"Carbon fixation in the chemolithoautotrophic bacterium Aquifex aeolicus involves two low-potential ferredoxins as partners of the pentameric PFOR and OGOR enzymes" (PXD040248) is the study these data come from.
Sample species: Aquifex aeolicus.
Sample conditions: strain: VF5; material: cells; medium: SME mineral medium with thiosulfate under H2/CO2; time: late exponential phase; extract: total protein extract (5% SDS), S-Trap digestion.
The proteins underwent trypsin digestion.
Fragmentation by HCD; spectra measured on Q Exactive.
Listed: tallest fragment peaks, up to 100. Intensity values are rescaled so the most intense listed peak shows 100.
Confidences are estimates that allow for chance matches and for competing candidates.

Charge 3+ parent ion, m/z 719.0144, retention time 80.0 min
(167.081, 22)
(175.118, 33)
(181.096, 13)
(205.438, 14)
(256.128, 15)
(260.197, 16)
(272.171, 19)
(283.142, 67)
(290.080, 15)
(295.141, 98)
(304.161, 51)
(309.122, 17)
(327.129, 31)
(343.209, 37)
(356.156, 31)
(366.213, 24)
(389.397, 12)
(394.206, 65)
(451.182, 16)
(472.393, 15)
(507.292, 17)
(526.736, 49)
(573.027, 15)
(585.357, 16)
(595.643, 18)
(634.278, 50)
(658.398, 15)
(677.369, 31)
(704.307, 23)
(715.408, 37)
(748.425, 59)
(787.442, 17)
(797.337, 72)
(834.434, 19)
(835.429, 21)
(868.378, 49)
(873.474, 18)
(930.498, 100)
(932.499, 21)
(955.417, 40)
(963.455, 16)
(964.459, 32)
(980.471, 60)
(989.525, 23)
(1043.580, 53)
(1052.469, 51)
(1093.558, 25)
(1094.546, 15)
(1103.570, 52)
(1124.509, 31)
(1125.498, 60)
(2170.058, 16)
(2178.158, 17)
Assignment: KITEIYPSGNPSAYSQDER
Confidence: 0.99
Precursor error: -0.7 ppm
Intensity explained: 36%
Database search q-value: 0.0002
Protein match: Outer membrane protein c (oprC, O66812)
Residues: 189-207
Peak identities: 797.337 = y6, 748.425 = b6, 1103.570 = b10, 1052.469 = y9, 304.161 = y2, 634.278 = y5, 868.378 = y7, 526.736 = y9++, 955.417 = y8, 175.118 = y1, 356.156 = int. PSGN, 989.525 = b9, 704.307 = y13++, 932.499 = b8, 585.357 = b5, 256.128 = int. PSA